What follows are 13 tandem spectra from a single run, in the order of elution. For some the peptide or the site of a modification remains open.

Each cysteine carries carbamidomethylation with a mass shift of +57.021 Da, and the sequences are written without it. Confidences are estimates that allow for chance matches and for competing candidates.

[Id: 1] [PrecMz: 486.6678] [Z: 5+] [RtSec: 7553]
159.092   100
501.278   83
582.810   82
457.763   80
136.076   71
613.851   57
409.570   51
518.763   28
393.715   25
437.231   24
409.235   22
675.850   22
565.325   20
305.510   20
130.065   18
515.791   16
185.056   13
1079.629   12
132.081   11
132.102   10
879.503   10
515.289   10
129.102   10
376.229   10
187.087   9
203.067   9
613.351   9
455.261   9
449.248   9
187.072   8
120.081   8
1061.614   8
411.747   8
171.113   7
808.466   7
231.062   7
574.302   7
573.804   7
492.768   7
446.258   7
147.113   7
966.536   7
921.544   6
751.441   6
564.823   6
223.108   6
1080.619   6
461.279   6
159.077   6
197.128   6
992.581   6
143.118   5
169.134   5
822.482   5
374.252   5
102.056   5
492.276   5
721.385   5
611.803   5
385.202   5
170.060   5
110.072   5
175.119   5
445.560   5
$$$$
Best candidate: LGPGLRVLDASWYSPGTREARK
Confidence: almost certain
Calculated monoisotopic mass: 2428.2975 Da
Protein's organism: Homo sapiens
Order taken from the database: L1-G2, G4-D9, G16-E19, A20-R21
Peaks accounted for: 147.11 y1, 374.25 y3, 409.24 y7²⁺, 457.76 y8²⁺, 305.51 y8³⁺, 501.28 y9²⁺, 582.81 y10²⁺, 675.85 y11²⁺, 721.39 y19³⁺, 171.11 b2, 921.54 b9, 461.28 b9²⁺, 992.58 b10, 1079.63 b11, 129.10 y1-H2O, 449.25 y8-NH3²⁺, 492.28 y9-H2O²⁺, 492.77 y9-NH3²⁺, 573.80 y10-H2O²⁺, 574.30 y10-NH3²⁺, 1061.61 b11-H2O, 143.12 a2, 159.08 internal AS, 187.07 internal DA, 102.06 imm(E), 136.08 imm(Y), 159.09 imm(W)

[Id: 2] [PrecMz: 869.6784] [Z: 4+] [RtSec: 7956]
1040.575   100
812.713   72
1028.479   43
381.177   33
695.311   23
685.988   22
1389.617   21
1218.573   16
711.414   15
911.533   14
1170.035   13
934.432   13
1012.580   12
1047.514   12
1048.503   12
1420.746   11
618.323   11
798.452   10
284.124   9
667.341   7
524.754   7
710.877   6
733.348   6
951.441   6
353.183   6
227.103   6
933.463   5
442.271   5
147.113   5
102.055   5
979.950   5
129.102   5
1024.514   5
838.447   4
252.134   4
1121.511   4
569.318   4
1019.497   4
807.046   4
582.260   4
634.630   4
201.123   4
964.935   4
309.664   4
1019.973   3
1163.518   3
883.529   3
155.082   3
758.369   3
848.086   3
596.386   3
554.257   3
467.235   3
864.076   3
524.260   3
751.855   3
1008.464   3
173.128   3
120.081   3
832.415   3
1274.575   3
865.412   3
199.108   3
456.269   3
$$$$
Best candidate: VNRLLDSLEPPGEPGPSTNIPEN[Deamidated]DTVDGREEK
Confidence: almost certain
Calculated monoisotopic mass: 3474.6751 Da
Protein's organism: Homo sapiens
Order taken from the database: V1-L5, G12-E13, P16-N19, P21-E22, G28-R29
Peaks accounted for: 147.11 y1, 618.32 y5, 309.66 y5²⁺, 733.35 y6, 832.42 y7, 933.46 y8, 467.24 y8²⁺, 1048.50 y9, 524.75 y9²⁺, 1163.52 y10, 582.26 y10²⁺, 1389.62 y12, 695.31 y12²⁺, 751.86 y13²⁺, 951.44 y17²⁺, 634.63 y17³⁺, 979.95 y18²⁺, 1028.48 y19²⁺, 685.99 y19³⁺, 1121.51 y21²⁺, 1170.04 y22²⁺, 1218.57 y23²⁺, 812.71 y23³⁺, 596.39 b5, 711.41 b6, 798.45 b7, 911.53 b8, 456.27 b8²⁺, 1040.58 b9, 569.32 b10²⁺, 1420.75 b13, 710.88 b13²⁺, 1024.51 b29³⁺, 129.10 y1-H2O, 1019.97 y19-NH3²⁺, 1012.58 a9, 865.41 parent-NH3⁴⁺, 155.08 internal PG, 173.13 internal SL-CO, 199.11 internal EP-CO, 201.12 internal SL, 227.10 internal EP, 252.13 internal PPG, 284.12 internal PGE, 381.18 internal EPPG, 554.26 internal PGPSTN, 102.06 imm(E)

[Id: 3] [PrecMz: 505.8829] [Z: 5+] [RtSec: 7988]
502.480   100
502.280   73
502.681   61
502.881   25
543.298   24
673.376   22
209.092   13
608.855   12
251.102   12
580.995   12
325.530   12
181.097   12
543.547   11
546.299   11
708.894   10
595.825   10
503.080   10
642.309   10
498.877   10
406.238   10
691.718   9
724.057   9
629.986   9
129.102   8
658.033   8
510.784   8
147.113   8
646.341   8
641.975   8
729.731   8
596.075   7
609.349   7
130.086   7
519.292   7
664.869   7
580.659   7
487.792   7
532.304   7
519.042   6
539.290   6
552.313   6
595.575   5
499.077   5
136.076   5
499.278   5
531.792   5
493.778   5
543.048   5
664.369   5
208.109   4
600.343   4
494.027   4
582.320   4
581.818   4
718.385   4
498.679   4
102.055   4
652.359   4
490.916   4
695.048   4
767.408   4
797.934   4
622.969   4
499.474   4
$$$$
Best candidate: QPLNTTRINAAEIESRVRELSK
Confidence: highly likely
Calculated monoisotopic mass: 2524.3721 Da
Protein's organism: Homo sapiens
Order taken from the database: Q1-L3, T6-A10, S15-S21
Peaks accounted for: 147.11 y1, 487.79 y8²⁺, 325.53 y8³⁺, 552.31 y9²⁺, 608.86 y10²⁺, 406.24 y10³⁺, 673.38 y11²⁺, 708.89 y12²⁺, 658.03 y17³⁺, 691.72 y18³⁺, 729.73 y19³⁺, 129.10 y1-H2O, 130.09 y1-NH3, 600.34 y10-NH3²⁺, 664.37 y11-H2O²⁺, 208.11 b2-H2O, 209.09 b2-NH3, 510.78 b9-H2O²⁺, 546.30 b10-H2O²⁺, 581.82 b11-H2O²⁺, 646.34 b12-H2O²⁺, 767.41 b14-H2O²⁺, 502.28 parent-H2O⁵⁺, 502.48 parent-NH3⁵⁺, 102.06 imm(E), 502.68 parent-NH3⁵⁺ isotope, 502.88 parent-NH3⁵⁺ 2nd isotope, 503.08 parent-NH3⁵⁺ 3rd isotope, 582.32 b11-H2O²⁺ isotope, 664.87 y11-H2O²⁺ isotope

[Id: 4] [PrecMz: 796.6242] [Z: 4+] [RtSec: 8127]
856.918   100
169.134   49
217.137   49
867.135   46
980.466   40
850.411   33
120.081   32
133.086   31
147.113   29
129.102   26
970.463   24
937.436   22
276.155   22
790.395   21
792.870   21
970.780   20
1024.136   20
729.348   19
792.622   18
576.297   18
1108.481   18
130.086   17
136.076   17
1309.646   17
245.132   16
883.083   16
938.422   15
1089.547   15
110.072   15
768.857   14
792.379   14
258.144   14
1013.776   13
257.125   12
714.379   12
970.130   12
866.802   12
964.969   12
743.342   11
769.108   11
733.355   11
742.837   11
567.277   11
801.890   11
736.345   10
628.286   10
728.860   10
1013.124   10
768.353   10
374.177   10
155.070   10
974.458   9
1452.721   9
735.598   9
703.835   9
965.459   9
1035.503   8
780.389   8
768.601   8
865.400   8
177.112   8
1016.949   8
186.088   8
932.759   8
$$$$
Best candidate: LMEYYDRHFTQPHAQDFLRAVCEEK
Confidence: almost certain
Calculated monoisotopic mass: 3182.4702 Da
Protein's organism: Homo sapiens
Order taken from the database: Y5-D6, R7-H8, T10-Q11, A14-D16, F17-E23
Peaks accounted for: 147.11 y1, 276.16 y2, 576.30 y9²⁺, 733.36 y12²⁺, 801.89 y13²⁺, 850.41 y14²⁺, 567.28 y14³⁺, 964.97 y16²⁺, 790.40 y19³⁺, 883.08 y21³⁺, 937.44 y22³⁺, 980.47 y23³⁺, 735.60 y23⁴⁺, 1024.14 y24³⁺, 768.35 y24⁴⁺, 245.13 b2, 374.18 b3, 1108.48 b8, 628.29 b9²⁺, 742.84 b11²⁺, 1016.95 b16²⁺, 970.13 b23³⁺, 1013.12 b24³⁺, 129.10 y1-H2O, 130.09 y1-NH3, 258.14 y2-H2O, 792.87 y13-H2O²⁺, 217.14 a2, 792.38 parent-NH3⁴⁺, 110.07 imm(H), 120.08 imm(F), 136.08 imm(Y), 743.34 b11²⁺ isotope, 768.60 y24⁴⁺ isotope, 768.86 y24⁴⁺ 2nd isotope, 769.11 y24⁴⁺ 3rd isotope, 970.46 b23³⁺ isotope

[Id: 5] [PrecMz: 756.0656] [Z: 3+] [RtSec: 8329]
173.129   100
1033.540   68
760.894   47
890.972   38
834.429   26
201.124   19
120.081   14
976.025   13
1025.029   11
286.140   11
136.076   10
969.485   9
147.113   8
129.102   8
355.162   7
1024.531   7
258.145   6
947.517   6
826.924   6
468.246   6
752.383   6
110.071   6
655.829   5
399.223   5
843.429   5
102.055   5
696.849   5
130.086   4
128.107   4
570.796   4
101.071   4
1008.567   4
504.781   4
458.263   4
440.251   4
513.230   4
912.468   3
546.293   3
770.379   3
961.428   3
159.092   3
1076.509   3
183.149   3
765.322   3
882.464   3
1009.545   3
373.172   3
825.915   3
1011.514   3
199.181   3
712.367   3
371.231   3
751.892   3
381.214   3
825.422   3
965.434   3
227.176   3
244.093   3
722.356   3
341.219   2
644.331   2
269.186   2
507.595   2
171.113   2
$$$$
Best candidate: SIN[Deamidated]GILFPGGSVDLRRSDYAK
Confidence: almost certain
Calculated monoisotopic mass: 2265.1753 Da
Protein's organism: Homo sapiens
Order taken from the database: S1-I2, G9-D13, L14-D18
Peaks accounted for: 147.11 y1, 381.21 y3, 1008.57 y8, 504.78 y8²⁺, 712.37 y13²⁺, 760.89 y14²⁺, 834.43 y15²⁺, 890.97 y16²⁺, 947.52 y17²⁺, 976.03 y18²⁺, 1033.54 y19²⁺, 201.12 b2, 373.17 b4, 1025.03 b19²⁺, 129.10 y1-H2O, 130.09 y1-NH3, 751.89 y14-H2O²⁺, 752.38 y14-NH3²⁺, 825.42 y15-H2O²⁺, 825.92 y15-NH3²⁺, 1024.53 y19-H2O²⁺, 355.16 b4-H2O, 468.25 b5-H2O, 882.46 b9-H2O, 173.13 a2, 171.11 internal GI, 199.18 internal IL-CO, 227.18 internal IL, 286.14 internal IN[Deamidated]G, 399.22 internal IN[Deamidated]GI, 513.23 internal PGGSVD, 120.08 imm(F), 136.08 imm(Y)

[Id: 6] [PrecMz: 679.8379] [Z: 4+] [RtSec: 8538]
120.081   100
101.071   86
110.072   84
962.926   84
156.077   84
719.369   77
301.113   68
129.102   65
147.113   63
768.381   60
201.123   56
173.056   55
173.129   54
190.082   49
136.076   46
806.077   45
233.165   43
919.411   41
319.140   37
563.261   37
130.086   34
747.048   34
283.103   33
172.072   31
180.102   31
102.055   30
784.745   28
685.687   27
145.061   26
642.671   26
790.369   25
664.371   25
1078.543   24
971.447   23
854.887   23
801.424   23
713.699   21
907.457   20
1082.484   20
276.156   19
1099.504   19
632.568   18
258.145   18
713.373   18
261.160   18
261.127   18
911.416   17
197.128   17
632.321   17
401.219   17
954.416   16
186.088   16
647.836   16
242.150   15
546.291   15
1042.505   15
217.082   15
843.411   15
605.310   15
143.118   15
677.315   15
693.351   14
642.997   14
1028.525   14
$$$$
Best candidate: DGQLM[Oxidation]TELFNRLESQHHFQIEK
Confidence: highly likely
Calculated monoisotopic mass: 2715.3075 Da
Protein's organism: Homo sapiens
Order taken from the database: D1-G2, L8-H16, F18-I20
Peaks accounted for: 147.11 y1, 276.16 y2, 664.37 y5, 801.42 y6, 401.22 y6²⁺, 642.67 y15³⁺, 685.69 y16³⁺, 1078.54 y17²⁺, 719.37 y17³⁺, 768.38 y18³⁺, 806.08 y19³⁺, 173.06 b2, 301.11 b3, 129.10 y1-H2O, 130.09 y1-NH3, 258.15 y2-H2O, 283.10 b3-H2O, 145.06 a2, 101.07 imm(Q), 102.06 imm(E), 110.07 imm(H), 120.08 imm(F)

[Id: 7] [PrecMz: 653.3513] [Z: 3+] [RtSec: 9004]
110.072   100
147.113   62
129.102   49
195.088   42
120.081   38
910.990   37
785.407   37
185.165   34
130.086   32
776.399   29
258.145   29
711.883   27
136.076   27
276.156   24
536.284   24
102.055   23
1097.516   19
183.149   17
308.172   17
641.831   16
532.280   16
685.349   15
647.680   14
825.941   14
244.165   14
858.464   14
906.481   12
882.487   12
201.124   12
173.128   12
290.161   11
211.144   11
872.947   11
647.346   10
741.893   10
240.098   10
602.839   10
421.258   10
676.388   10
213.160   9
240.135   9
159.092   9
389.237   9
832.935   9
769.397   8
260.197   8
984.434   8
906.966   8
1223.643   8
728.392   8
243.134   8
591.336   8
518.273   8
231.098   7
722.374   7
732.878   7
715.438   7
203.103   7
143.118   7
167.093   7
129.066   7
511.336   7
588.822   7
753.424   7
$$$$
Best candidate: HGLIN[Deamidated]AGYRAIDSLSIEK
Confidence: almost certain
Calculated monoisotopic mass: 1957.0269 Da
Protein's organism: Homo sapiens
Order taken from the database: A6-D12
Peaks accounted for: 147.11 y1, 276.16 y2, 389.24 y3, 676.39 y6, 711.88 y13²⁺, 769.40 y14²⁺, 825.94 y15²⁺, 882.49 y16²⁺, 910.99 y17²⁺, 195.09 b2, 308.17 b3, 421.26 b4, 536.28 b5, 641.83 b12²⁺, 685.35 b13²⁺, 741.89 b14²⁺, 785.41 b15²⁺, 129.10 y1-H2O, 130.09 y1-NH3, 258.15 y2-H2O, 290.16 b3-H2O, 518.27 b5-H2O, 732.88 b14-H2O²⁺, 776.40 b15-H2O²⁺, 832.94 b16-H2O²⁺, 167.09 a2, 647.35 parent-H2O³⁺, 647.68 parent-NH3³⁺, 129.07 internal AG, 173.13 internal SL-CO, 201.12 internal SL, 243.13 internal IE, 102.06 imm(E), 110.07 imm(H), 136.08 imm(Y)

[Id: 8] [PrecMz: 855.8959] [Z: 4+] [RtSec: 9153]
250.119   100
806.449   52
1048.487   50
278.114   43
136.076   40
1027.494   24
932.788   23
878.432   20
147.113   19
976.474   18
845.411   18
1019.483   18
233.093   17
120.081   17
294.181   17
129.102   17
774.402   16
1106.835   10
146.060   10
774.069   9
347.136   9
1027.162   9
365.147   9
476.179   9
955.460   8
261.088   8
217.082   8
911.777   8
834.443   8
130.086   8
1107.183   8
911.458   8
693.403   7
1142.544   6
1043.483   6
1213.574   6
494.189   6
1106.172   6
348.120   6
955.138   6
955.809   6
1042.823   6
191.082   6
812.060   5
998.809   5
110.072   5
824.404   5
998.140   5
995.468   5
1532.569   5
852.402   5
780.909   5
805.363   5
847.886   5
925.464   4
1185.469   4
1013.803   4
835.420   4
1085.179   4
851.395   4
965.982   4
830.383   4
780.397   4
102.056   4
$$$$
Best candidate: NYSEMYVTCARDGM[Oxidation]DPEGLLRQPEAGGIFK
Confidence: more likely than not
Alternative assignments: NYSEM[Oxidation]YVTCARDGMDPEGLLRQPEAGGIFK, less likely
Localization is not certain.
Protein's organism: Homo sapiens
Peaks accounted for (best match): 147.11 y1, 294.18 y2, 693.40 y13²⁺, 806.45 y15²⁺, 965.98 y18²⁺, 845.41 y23³⁺, 878.43 y24³⁺, 932.79 y25³⁺, 976.47 y26³⁺, 1019.48 y27³⁺, 1048.49 y28³⁺, 278.11 b2, 365.15 b3, 494.19 b4, 129.10 y1-H2O, 130.09 y1-NH3, 261.09 b2-NH3, 347.14 b3-H2O, 348.12 b3-NH3, 476.18 b4-H2O, 250.12 a2, 851.40 parent-H2O⁴⁺, 217.08 internal SE, 102.06 imm(E), 120.08 imm(F), 136.08 imm(Y)

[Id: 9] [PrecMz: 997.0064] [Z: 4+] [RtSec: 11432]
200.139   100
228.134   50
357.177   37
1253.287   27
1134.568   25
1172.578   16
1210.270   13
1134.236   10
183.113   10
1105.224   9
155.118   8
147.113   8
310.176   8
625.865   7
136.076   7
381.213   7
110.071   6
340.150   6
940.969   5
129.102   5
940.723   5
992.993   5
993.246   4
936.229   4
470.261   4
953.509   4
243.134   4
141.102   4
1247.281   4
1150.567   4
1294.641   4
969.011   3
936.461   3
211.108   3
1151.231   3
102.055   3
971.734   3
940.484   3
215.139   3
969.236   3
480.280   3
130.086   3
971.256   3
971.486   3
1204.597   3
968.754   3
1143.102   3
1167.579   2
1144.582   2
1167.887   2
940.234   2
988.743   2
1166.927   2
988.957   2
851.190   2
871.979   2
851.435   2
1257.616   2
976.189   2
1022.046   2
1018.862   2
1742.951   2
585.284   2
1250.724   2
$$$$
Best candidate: NIEIDSPYEISRAPDELHYTYLDTFGRPVIVAYK
Confidence: highly likely
Calculated monoisotopic mass: 3983.9945 Da
Protein's organism: Homo sapiens
Order taken from the database: N1-I2, P7-D15, E16-L17, T20-D23, T24-I30
Peaks accounted for: 147.11 y1, 310.18 y2, 381.21 y3, 480.28 y4, 1250.72 y11, 625.87 y11²⁺, 1742.95 y15, 871.98 y15²⁺, 953.51 y16²⁺, 1022.05 y17²⁺, 1143.10 y19²⁺, 1105.22 y28³⁺, 1134.24 y29³⁺, 1210.27 y31³⁺, 1253.29 y32³⁺, 228.13 b2, 357.18 b3, 470.26 b4, 585.28 b5, 129.10 y1-H2O, 130.09 y1-NH3, 211.11 b2-NH3, 340.15 b3-NH3, 200.14 a2, 215.14 internal IE-CO, 243.13 internal IE, 102.06 imm(E), 110.07 imm(H), 136.08 imm(Y), 1134.57 y29³⁺ isotope

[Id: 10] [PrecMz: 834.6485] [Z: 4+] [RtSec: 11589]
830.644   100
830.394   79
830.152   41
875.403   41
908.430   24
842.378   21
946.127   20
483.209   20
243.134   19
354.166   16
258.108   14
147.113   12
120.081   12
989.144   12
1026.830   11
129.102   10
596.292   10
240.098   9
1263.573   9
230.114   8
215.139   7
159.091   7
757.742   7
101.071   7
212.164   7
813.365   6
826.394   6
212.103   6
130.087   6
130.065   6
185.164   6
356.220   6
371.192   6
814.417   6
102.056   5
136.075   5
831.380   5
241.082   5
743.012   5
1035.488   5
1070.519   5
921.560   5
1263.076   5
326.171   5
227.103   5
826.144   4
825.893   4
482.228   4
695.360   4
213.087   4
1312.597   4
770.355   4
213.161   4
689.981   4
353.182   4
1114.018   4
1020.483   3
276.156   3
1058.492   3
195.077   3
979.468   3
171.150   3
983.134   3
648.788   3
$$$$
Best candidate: QELELVVSELEARVGEEEECSRQMQTEK
Confidence: highly likely
Calculated monoisotopic mass: 3334.5657 Da
Protein's organism: Homo sapiens
Order taken from the database: Q1-E2, L10-E18, E19-T26
Peaks accounted for: 147.11 y1, 276.16 y2, 648.79 y10²⁺, 770.36 y19³⁺, 813.37 y20³⁺, 1263.08 y21²⁺, 842.38 y21³⁺, 1312.60 y22²⁺, 875.40 y22³⁺, 908.43 y23³⁺, 946.13 y24³⁺, 989.14 y25³⁺, 1026.83 y26³⁺, 258.11 b2, 371.19 b3, 129.10 y1-H2O, 130.09 y1-NH3, 240.10 b2-H2O, 241.08 b2-NH3, 353.18 b3-H2O, 354.17 b3-NH3, 482.23 b4-H2O, 483.21 b4-NH3, 596.29 b5-NH3, 695.36 b6-NH3, 101.07 a1, 230.11 a2, 830.15 parent-H2O⁴⁺, 830.39 parent-NH3⁴⁺, 185.16 internal LV-CO, 213.16 internal LV, 215.14 internal EL-CO, 243.13 internal EL, 356.22 internal LEL, 102.06 imm(E), 830.64 parent-NH3⁴⁺ isotope, 1263.57 y21²⁺ isotope

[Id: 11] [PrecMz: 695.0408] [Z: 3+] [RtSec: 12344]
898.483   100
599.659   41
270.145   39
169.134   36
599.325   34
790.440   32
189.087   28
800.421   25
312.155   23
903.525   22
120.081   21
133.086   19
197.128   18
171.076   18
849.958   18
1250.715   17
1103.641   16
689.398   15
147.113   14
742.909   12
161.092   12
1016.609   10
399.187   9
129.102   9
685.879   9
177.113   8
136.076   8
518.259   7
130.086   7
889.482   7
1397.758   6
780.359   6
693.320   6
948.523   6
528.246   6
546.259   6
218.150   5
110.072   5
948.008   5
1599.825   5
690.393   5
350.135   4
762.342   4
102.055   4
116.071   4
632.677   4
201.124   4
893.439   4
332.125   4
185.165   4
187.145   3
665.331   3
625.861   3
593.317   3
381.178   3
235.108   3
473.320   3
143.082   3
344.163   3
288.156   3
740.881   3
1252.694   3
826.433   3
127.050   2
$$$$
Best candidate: TSVPVDSFFSLLTSERVAK
Confidence: almost certain
Calculated monoisotopic mass: 2082.0997 Da
Protein's organism: Homo sapiens
Order taken from the database: T1-S2, S7-F8, S14-E15, R16-V17
Peaks accounted for: 147.11 y1, 218.15 y2, 473.32 y4, 689.40 y6, 790.44 y7, 903.53 y8, 1016.61 y9, 1103.64 y10, 1250.72 y11, 625.86 y11²⁺, 742.91 y13²⁺, 1599.83 y14, 800.42 y14²⁺, 849.96 y15²⁺, 898.48 y16²⁺, 599.33 y16³⁺, 948.01 y17²⁺, 189.09 b2, 288.16 b3, 129.10 y1-H2O, 130.09 y1-NH3, 201.12 y2-NH3, 690.39 y12-H2O²⁺, 889.48 y16-H2O²⁺, 171.08 b2-H2O, 270.15 b3-H2O, 161.09 a2, 169.13 internal VP-CO, 197.13 internal VP, 235.11 internal SF, 312.16 internal PVD, 332.13 internal DSF-H2O, 350.14 internal DSF, 399.19 internal PVDS, 546.26 internal PVDSF, 693.32 internal PVDSFF, 102.06 imm(E), 120.08 imm(F), 599.66 y16³⁺ isotope

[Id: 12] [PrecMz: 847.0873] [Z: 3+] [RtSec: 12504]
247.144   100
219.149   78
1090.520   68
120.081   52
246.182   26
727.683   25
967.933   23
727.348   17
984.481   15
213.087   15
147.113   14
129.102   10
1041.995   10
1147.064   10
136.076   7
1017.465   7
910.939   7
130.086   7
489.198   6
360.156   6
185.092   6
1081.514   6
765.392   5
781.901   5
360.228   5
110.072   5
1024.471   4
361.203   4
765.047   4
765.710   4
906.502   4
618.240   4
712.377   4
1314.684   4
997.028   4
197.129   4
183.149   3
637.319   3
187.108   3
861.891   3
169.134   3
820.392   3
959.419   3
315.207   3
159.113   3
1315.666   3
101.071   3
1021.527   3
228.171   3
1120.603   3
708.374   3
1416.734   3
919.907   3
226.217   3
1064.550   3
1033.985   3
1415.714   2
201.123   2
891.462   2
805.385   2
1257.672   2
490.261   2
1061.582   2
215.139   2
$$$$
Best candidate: FVIPDFEEFTGHVDRIFEDVK
Confidence: almost certain
Calculated monoisotopic mass: 2538.2431 Da
Protein's organism: Homo sapiens
Order taken from the database: F1-V2, R15-I16, F17-E18
Peaks accounted for: 147.11 y1, 246.18 y2, 361.20 y3, 637.32 y5, 906.50 y7, 1021.53 y8, 1120.60 y9, 1257.67 y10, 1314.68 y11, 1415.71 y12, 708.37 y12²⁺, 781.90 y13²⁺, 910.94 y15²⁺, 984.48 y16²⁺, 1042.00 y17²⁺, 1090.52 y18²⁺, 727.35 y18³⁺, 1147.06 y19²⁺, 765.05 y19³⁺, 247.14 b2, 360.23 b3, 129.10 y1-H2O, 130.09 y1-NH3, 228.17 y2-H2O, 1081.51 b18-NH3²⁺, 219.15 a2, 185.09 internal PD-CO, 213.09 internal PD, 360.16 internal PDF, 489.20 internal PDFE, 618.24 internal PDFEE, 110.07 imm(H), 120.08 imm(F), 727.68 y18³⁺ isotope

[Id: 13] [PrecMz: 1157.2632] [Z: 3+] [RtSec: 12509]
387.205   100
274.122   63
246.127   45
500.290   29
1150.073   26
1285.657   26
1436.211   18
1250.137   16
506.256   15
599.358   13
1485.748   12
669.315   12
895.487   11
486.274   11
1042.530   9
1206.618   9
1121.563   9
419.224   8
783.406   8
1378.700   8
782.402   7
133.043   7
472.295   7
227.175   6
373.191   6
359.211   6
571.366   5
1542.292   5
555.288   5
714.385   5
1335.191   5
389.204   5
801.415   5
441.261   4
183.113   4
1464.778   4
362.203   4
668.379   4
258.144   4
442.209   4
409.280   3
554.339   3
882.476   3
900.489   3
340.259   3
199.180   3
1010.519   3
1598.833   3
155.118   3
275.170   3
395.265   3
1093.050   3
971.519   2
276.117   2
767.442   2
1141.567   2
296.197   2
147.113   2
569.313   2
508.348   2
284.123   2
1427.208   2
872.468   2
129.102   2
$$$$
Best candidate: CLLLVDSVASLGGTPLYMDRQGIDILYSGSQK
Confidence: almost certain
Calculated monoisotopic mass: 3468.7633 Da
Protein's organism: Homo sapiens
Order taken from the database: C1-L2, P15-D19, R20-I23
Peaks accounted for: 147.11 y1, 275.17 y2, 362.20 y3, 419.22 y4, 506.26 y5, 669.32 y6, 782.40 y7, 895.49 y8, 1010.52 y9, 1464.78 y13, 1042.53 y18²⁺, 1093.05 y19²⁺, 1121.56 y20²⁺, 1150.07 y21²⁺, 1206.62 y22²⁺, 1250.14 y23²⁺, 1335.19 y25²⁺, 1378.70 y26²⁺, 1436.21 y27²⁺, 1485.75 y28²⁺, 1542.29 y29²⁺, 1598.83 y30²⁺, 274.12 b2, 387.21 b3, 500.29 b4, 599.36 b5, 714.39 b6, 801.42 b7, 900.49 b8, 971.52 b9, 129.10 y1-H2O, 258.14 y2-NH3, 1141.57 y21-NH3²⁺, 1427.21 y27-H2O²⁺, 783.41 b7-H2O, 882.48 b8-H2O, 133.04 a1, 246.13 a2, 359.21 a3, 472.30 a4, 571.37 a5, 199.18 internal LL-CO, 227.18 internal LL, 340.26 internal LLL

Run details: Derived from Homo sapiens. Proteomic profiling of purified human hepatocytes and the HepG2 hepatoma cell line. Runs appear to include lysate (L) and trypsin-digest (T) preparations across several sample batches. Sample conditions: method: Q Exactive, LC-MS/MS. The protease here was trypsin. Fragmentation was done with HCD.